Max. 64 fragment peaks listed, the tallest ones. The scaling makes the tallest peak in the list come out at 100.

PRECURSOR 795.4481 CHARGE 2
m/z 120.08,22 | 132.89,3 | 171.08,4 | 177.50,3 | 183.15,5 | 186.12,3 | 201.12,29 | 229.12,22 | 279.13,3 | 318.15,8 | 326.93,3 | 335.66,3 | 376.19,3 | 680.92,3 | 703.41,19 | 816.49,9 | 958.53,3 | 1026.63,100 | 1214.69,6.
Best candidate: DIFSTPILGSLLASR - probable, 90%
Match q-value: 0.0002; Protein match: Proteasome alpha 7 subunit (Tb03.27F10.710, D6XCY8); Residues whose order the peaks leave open: D1-I2, S4-T5, P6-I7, G9-R15
Assigned peaks:
703.41 y(7)
816.49 y(8)
1026.63 y(10)
1214.69 y(12)
229.12 b(2)
376.19 b(3)
201.12 a(2)
120.08 imm(F)

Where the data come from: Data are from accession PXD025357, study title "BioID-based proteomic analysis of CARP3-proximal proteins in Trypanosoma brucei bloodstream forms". Source species: Trypanosoma brucei. Recorded for this sample: material: cells; time: bloodstream form. Protein digestion was performed with trypsin. Instrument of acquisition: Q Exactive. The peak lists were processed by MaxQuant, which moves fragments of known charge to their 1+ m/z.